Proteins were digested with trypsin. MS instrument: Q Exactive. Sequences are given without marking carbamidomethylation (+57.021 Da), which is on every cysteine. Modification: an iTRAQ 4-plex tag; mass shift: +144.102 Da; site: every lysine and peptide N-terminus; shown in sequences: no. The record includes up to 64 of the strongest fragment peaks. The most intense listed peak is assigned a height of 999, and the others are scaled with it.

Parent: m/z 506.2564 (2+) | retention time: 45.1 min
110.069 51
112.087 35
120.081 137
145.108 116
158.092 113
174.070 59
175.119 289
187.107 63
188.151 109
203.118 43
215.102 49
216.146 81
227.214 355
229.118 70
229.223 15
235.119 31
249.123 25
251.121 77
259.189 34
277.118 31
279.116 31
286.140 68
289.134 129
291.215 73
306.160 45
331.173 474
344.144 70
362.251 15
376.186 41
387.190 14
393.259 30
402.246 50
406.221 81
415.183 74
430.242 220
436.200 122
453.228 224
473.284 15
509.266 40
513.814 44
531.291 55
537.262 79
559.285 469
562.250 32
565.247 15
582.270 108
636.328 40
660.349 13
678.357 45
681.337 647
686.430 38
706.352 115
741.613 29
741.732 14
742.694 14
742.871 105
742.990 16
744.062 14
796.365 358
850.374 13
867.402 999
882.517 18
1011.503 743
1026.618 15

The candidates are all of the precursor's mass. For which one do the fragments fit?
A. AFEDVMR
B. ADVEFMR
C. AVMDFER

ADVEFMR, labeled B. Matching b and y ions: 5 for A, 11 for B and 3 for C.

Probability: 0.99
Peak assignments: 112.09 is imm(R-NH3), 120.08 is imm(F), 145.11 is intact tag, 158.09 is y1-NH3, 175.12 is y1, 187.11 is int DV-CO, 188.15 is a1, 215.10 is int DV, 216.15 is b1, 229.12 is int VE, 249.12 is int EF-CO, 251.12 is int FM-CO, 277.12 is int EF, 279.12 is int FM, 289.13 is y2-NH3, 306.16 is y2, 331.17 is b2, 344.14 is int DVE, 376.19 is int VEF, 402.25 is a3, 430.24 is b3, 436.20 is y3-NH3, 453.23 is y3, 531.29 is a4, 559.29 is b4, 565.25 is y4-NH3, 582.27 is y4, 678.36 is a5, 681.34 is y5, 706.35 is b5, 796.37 is y6, 1011.50 is p